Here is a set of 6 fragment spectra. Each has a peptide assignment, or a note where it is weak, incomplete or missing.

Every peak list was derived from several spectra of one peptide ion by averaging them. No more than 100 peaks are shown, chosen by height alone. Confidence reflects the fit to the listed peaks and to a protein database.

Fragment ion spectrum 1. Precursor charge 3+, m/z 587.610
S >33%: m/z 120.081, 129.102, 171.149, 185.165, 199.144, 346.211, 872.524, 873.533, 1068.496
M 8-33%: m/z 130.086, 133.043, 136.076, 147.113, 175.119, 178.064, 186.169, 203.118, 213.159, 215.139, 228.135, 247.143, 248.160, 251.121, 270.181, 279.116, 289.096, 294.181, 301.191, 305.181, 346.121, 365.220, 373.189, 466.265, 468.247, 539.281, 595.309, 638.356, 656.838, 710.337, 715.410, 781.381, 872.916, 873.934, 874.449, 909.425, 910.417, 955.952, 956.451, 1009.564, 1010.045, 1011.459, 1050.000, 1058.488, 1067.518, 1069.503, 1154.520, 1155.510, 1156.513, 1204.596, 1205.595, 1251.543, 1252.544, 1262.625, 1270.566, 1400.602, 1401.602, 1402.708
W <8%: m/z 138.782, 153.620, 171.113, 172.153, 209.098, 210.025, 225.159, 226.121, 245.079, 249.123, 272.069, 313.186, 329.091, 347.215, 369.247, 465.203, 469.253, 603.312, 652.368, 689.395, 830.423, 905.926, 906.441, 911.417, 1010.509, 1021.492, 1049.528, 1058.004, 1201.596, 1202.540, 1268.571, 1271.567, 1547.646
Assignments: 147.113 y_1 | 294.181 y_2 | 365.220 y_3 | 466.265 y_4 | 595.309 y_5 | 909.425 y_8 | 1067.518 y_10 | 1154.520 y_11 | 1268.571 y_12 | 199.144 b_2 | 346.211 b_3 | 129.102 y_1-H2O | 130.086 y_1-NH3 | 1251.543 y_12-NH3 | 171.149 a_2 | 120.081 imm F | 172.153 a_2 iso1 | 347.215 b_3 iso1 | 1252.544 y_12-NH3 iso1
First choice: VVFM[+15.9949]NSGTEANETAFK (99%)
Mods: oxidation on M4
Theoretical neutral mass: 1759.8087 Da
Source protein: Acetylornithine/succinyldiaminopimelate aminotransferase (argD, P18335)

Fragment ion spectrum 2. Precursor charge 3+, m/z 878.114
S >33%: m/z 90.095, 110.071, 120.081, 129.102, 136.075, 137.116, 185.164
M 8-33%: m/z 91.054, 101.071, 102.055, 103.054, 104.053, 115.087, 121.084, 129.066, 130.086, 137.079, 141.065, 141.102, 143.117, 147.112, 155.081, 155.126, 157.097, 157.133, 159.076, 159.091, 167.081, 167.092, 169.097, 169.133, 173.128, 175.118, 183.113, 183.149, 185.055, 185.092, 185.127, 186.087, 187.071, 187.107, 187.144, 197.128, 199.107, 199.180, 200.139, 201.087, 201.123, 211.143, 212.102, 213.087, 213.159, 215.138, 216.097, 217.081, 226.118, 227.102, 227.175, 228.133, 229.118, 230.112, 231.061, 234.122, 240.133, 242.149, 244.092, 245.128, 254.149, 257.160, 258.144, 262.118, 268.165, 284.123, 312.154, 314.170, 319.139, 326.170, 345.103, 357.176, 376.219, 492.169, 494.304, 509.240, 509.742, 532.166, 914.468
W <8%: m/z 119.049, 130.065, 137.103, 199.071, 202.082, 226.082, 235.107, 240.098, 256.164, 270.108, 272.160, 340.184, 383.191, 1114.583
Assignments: 147.112 y_1 | 376.219 y_3 | 213.159 b_2 | 129.102 y_1-H2O | 130.086 y_1-NH3 | 257.160 y_2-H2O | 258.144 y_2-NH3 | 185.164 a_2 | 101.071 imm Q | 102.055 imm E | 104.053 imm M | 110.071 imm H | 120.081 imm F | 121.084 imm F iso1
First choice: VINDNFGIIEGLM[+15.9949]TT[+42.0106]VHATTATQK (60%)

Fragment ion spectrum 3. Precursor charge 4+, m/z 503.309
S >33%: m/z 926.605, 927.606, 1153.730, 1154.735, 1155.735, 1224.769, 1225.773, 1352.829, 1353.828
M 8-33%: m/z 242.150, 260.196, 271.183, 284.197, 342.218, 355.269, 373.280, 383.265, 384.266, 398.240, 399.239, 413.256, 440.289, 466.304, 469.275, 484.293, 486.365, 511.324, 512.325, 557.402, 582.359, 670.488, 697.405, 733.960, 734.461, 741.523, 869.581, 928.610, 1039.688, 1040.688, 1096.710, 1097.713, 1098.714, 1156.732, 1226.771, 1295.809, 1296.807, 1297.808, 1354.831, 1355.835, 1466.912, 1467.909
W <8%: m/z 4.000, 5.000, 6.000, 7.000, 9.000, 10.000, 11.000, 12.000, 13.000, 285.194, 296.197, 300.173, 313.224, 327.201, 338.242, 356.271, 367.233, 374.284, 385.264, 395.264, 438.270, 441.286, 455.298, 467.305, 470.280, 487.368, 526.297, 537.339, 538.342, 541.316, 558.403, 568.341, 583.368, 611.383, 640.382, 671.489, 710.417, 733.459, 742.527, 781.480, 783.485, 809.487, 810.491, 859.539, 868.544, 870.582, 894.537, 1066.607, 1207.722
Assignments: 260.196 y_2 | 373.280 y_3 | 486.365 y_4 | 557.402 y_5 | 670.488 y_6 | 741.523 y_7 | 869.581 y_8 | 926.605 y_9 | 1039.688 y_10 | 1096.710 y_11 | 1153.730 y_12 | 1224.769 y_13 | 1295.809 y_14 | 1352.829 y_15 | 733.459 y_16 2+ | 355.269 y_3-H2O | 859.539 y_19-NH3 2+ | 640.382 b_6-H2O | 697.405 b_7-H2O | 1066.607 b_12-H2O | 242.150 internal LGA | 284.197 internal AVL | 383.265 internal VAVL | 356.271 y_3-H2O iso1 | 374.284 y_3 iso1 | 487.368 y_4 iso1 | 558.403 y_5 iso1 | 671.489 y_6 iso1 | 742.527 y_7 iso1 | 870.582 y_8 iso1 | 927.606 y_9 iso1 | 928.610 y_9 iso2 | 1040.688 y_10 iso1 | 1097.713 y_11 iso1 | 1098.714 y_11 iso2 | 1154.735 y_12 iso1 | 1155.735 y_12 iso2 | 1156.732 y_12 iso3 | 1225.773 y_13 iso1 | 1226.771 y_13 iso2
First choice: M[+15.9949]KVAVLGAAGGIGQALALLLK (99%)
Mods: oxidation on M1
Theoretical neutral mass: 2009.2071 Da
Source protein: Malate dehydrogenase (mdh, P61889)

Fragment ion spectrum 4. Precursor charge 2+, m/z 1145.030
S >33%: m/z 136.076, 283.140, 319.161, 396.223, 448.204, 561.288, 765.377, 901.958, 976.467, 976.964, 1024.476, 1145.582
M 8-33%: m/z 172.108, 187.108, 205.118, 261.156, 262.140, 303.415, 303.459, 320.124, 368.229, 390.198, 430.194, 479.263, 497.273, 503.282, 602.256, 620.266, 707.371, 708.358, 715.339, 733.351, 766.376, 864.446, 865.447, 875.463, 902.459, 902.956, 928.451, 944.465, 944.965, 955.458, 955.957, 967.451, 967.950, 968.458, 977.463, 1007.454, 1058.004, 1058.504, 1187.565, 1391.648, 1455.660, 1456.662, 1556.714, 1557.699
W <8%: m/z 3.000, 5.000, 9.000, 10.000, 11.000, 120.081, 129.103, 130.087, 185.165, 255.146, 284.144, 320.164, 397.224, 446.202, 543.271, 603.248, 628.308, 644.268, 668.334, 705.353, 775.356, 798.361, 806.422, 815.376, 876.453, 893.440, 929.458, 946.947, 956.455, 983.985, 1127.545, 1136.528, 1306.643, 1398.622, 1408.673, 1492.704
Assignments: 205.118 y_1 | 262.140 y_2 | 319.161 y_3 | 448.204 y_4 | 561.288 y_5 | 708.358 y_6 | 765.377 y_7 | 864.446 y_8 | 1024.476 y_9 | 1455.660 y_13 | 1556.714 y_14 | 976.467 y_18 2+ | 1058.004 y_19 2+ | 620.266 b_6 | 733.351 b_7 | 187.108 y_1-H2O | 430.194 y_4-H2O | 1007.454 y_9-NH3 | 1391.648 y_13-CH4SO | 1492.704 y_14-CH4SO | 944.465 y_18-CH4SO 2+ | 967.950 y_18-NH3 2+ | 320.124 b_3-H2O | 602.256 b_6-H2O | 715.339 b_7-H2O | 705.353 a_7 | 261.156 internal FL | 283.140 internal PGQ | 390.198 internal FLE | 396.223 internal PGQI | 446.202 internal YPGQ | 497.273 internal PGQIT | 120.081 imm F | 136.076 imm Y | 284.144 internal PGQ iso1 | 320.164 y_3 iso1 | 397.224 internal PGQI iso1 | 766.376 y_7 iso1 | 865.447 y_8 iso1 | 944.965 y_18-CH4SO 2+ iso1 | 968.458 y_18-NH3 2+ iso1 | 976.964 y_18 2+ iso1 | 977.463 y_18 2+ iso2 | 1058.504 y_19 2+ iso1 | 1456.662 y_13 iso1 | 1557.699 y_14 iso1
First choice: SSYPGQITGNM[+15.9949]IC[+57.0215]VGFLEGGK[+58.0055] (99%)
Mods: oxidation on M11, carbamidomethylation on C13 and carboxymethylation on K21
Theoretical neutral mass: 2288.0453 Da

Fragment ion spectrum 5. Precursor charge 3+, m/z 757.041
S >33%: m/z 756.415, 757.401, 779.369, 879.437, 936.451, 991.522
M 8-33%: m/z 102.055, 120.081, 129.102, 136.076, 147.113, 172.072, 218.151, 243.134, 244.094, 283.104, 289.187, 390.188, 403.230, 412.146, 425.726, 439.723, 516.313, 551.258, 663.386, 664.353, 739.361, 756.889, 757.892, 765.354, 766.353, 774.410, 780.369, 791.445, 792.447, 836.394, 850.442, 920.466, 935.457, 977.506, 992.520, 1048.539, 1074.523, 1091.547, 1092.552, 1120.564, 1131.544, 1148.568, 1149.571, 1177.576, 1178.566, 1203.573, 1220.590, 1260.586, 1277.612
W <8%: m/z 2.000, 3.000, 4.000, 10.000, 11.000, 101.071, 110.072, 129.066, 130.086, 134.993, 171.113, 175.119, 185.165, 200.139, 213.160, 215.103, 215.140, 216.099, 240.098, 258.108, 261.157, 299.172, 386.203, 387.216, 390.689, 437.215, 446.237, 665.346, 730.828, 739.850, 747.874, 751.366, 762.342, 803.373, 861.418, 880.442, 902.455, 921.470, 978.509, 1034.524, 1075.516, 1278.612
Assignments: 171.113 b_2 | 437.215 b_4 | 551.258 b_5 | 779.369 b_7 | 390.188 b_7 2+ | 439.723 b_8 2+ | 991.522 b_9 | 1120.564 b_10 | 1177.576 b_11 | 1074.523 y_9-H2O | 1131.544 y_10-H2O | 1260.586 y_11-H2O | 762.342 b_7-NH3 | 861.418 b_8-NH3 | 751.366 parent-NH3 3+ | 299.172 internal INA | 446.237 internal FINA | 101.071 imm Q | 102.055 imm E | 110.072 imm H | 120.081 imm F | 390.689 b_7 2+ iso1 | 780.369 b_7 iso1 | 992.520 b_9 iso1 | 1075.516 y_9-H2O iso1 | 1178.566 b_11 iso1
First choice: LGEHNIDVLEGNEQFINAAK[+58.0055] (90%)
Mods: carboxymethylation on K20
Theoretical neutral mass: 2268.1022 Da

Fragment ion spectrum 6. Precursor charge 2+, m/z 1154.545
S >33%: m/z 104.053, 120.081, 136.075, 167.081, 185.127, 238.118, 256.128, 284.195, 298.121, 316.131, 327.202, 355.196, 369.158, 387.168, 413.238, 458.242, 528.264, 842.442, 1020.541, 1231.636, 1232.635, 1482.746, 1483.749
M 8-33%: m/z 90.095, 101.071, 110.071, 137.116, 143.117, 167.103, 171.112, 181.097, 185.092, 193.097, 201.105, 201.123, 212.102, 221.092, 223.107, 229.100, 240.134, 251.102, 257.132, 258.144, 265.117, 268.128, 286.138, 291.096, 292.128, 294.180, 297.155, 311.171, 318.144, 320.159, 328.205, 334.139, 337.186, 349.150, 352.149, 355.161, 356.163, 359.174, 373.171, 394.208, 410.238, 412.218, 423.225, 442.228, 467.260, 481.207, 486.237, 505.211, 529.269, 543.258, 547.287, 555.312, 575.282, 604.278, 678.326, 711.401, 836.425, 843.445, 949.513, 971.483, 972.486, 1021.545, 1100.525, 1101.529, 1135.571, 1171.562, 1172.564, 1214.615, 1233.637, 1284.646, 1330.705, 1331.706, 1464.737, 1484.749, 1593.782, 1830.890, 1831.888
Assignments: 229.100 b_2 | 316.131 b_3 | 387.168 b_4 | 486.237 b_5 | 543.258 b_6 | 298.121 b_3-H2O | 369.158 b_4-H2O | 201.105 a_2 | 359.174 a_4 | 458.242 a_5 | 101.071 imm Q | 104.053 imm M | 136.075 imm Y
First choice: MPSAVGYQPTLAEEMGVLQ[+0.9840]ER[+0.9840] (70%); or MPSAVGYQ[+0.9840]PTLAEEMGVLQER[+0.9840] (10%); or MPSAVGYQ[+0.9840]PTLAEEMGVLQ[+0.9840]ER (10%)
Too few site-determining ions to place the modification firmly.
Source protein: ATP synthase subunit beta (atpD, P0ABB4)

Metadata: Species: Escherichia coli. Ions fragmented via HCD.